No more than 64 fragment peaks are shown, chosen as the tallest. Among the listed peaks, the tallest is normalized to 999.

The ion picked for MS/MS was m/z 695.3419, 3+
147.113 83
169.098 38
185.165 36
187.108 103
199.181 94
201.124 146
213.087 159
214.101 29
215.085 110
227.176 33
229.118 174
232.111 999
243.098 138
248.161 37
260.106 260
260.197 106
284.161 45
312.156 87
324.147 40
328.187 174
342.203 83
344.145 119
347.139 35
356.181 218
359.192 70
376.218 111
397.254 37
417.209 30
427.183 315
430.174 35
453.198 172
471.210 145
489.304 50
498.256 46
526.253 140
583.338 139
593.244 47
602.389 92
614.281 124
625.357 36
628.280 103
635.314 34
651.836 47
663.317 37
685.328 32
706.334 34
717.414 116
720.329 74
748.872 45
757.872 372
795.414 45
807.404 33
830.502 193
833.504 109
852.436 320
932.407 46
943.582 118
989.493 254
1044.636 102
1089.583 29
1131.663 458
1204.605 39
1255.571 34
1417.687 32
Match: [Formyl]-VDIDVPDVDVHGPDWHLK
Reliability: very likely
Close rivals: none close
Mods: formylation on the N-terminus | Precursor error: +1.3 ppm | Matched intensity: 40% | Backbone bonds with an ion: 13 of 17 | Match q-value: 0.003 | Source protein: AHNAK nucleoprotein (Ahnak, E9Q616) | Organism: Mus musculus | Measured neutral mass: 2083.004 Da | Order taken from the database: V1-D2, V8-V10, P13-D14
Annotated peaks: y(1) = 147.113 | b(2) = 243.098 | y(2) = 260.197 | int. DVP = 312.156 | a(3) = 328.187 | int. DID = 344.145 | b(3) = 356.181 | y(3) = 397.254 | int. DVPD = 427.183 | b(4)-H2O = 453.198 | b(4) = 471.210 | int. PDVDV = 526.253 | y(4) = 583.338 | y(11)++ = 651.836 | y(13)-H2O++ = 748.872 | y(13)++ = 757.872 | y(6) = 795.414 | y(14)++ = 807.404 | y(7) = 852.436 | y(8) = 989.493 | y(12) = 1417.687

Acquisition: The sample analysed here came from Mus musculus. Experimental condition: genotype: wild type. The peptides come from proteins digested with trypsin. MS2 fragmentation method: HCD.